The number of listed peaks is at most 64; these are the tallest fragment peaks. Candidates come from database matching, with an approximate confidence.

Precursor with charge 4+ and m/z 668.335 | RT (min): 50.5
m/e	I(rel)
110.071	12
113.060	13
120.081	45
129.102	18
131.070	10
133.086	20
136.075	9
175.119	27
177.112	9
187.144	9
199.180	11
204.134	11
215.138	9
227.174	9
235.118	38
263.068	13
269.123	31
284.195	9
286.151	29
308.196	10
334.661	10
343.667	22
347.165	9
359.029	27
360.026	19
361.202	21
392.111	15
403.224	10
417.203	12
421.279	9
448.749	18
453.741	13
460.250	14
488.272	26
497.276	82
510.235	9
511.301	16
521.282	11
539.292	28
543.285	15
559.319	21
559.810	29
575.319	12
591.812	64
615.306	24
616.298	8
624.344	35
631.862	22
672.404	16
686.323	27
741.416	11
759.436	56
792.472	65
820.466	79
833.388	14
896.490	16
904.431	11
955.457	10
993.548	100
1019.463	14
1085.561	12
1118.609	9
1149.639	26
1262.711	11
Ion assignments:
y1	175.119
y3	347.165
y4	460.250
y5	559.319
y6	672.404
y7	759.436
y8	896.490
y8++	448.749
y9	993.548
y9++	497.276
y11	1149.639
y11++	575.319
y12	1262.711
y12++	631.862
b2	286.151
b5	539.292
b6	686.323
b6++	343.667
b7	833.388
b7++	417.203
b8	904.431
b9	1019.463
b9++	510.235
y7-H2O	741.416
y9-H2O++	488.272
b2-NH3	269.123
b5-H2O	521.282
b6-H2O++	334.661
b9-CH4SO	955.457
a5	511.301
LI-CO internal	199.180
LI internal	227.174
PH internal	235.118
DM[+15.9949] internal	263.068
LIG internal	284.195
DM[+15.9949]E internal	392.111
Imm-H	110.071
Imm-F	120.081
Interpretation: ERPGVM[+15.9949]FADM[+15.9949]ELIGVPHSIVIGDR (highly likely)
Calculated monoisotopic mass: 2669.3305 Da
Order not fixed by the main ion series: E1-R2, P3-V5, M10-L12, G14-V15, G22-D23

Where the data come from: Enzyme: trypsin. The instrument in this experiment was Q Exactive; ions were fragmented by HCD.